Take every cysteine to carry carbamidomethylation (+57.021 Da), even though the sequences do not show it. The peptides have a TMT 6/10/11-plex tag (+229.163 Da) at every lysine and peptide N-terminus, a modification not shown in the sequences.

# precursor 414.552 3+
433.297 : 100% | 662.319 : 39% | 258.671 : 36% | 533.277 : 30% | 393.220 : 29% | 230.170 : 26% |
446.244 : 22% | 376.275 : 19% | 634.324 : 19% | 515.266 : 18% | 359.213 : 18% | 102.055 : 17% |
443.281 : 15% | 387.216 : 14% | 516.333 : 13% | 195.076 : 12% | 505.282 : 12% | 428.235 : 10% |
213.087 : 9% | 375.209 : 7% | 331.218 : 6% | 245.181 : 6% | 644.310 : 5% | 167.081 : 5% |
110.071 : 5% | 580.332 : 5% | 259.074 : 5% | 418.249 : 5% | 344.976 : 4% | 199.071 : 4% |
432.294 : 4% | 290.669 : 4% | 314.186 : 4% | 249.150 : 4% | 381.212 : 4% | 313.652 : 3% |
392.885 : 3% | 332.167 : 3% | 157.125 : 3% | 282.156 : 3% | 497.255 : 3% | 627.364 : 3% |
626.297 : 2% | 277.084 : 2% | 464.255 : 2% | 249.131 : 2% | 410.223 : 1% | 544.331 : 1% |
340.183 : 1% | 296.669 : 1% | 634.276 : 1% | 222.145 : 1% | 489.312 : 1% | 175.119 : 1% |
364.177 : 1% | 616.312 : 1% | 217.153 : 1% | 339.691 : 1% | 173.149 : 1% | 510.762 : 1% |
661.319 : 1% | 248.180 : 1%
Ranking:
#1 ESSEM[+15.9949]GK (prob. 98%)
Monoisotopic mass: 1240.6375 Da; Explained intensity: 76%; Backbone bonds with an ion: 6 of 6; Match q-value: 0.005; Measured neutral mass: 1240.634 Da
Peak identities: 376.275 -> y1, 433.297 -> y2, 217.153 -> y2++, 580.332 -> y3, 290.669 -> y3++, 359.213 -> b1, 446.244 -> b2, 533.277 -> b3, 662.319 -> b4, 516.333 -> y3-CH4SO, 258.671 -> y3-CH4SO++, 282.156 -> y3-NH3++, 428.235 -> b2-H2O, 515.266 -> b3-H2O, 644.310 -> b4-H2O, 331.218 -> a1, 418.249 -> a2, 505.282 -> a3, 634.324 -> a4, 393.220 -> parent-CH4SO+++, 259.074 -> internal EM[+15.9949]-H2O, 277.084 -> internal EM[+15.9949], 102.055 -> Imm-E, 230.170 -> whole tag

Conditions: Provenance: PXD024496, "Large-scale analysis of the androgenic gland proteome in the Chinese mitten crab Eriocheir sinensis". The sample is from Eriocheir sinensis. Sample details: material: androgenic gland. Cleaved with trypsin. Fragmentation: HCD; instrument: Q Exactive HF.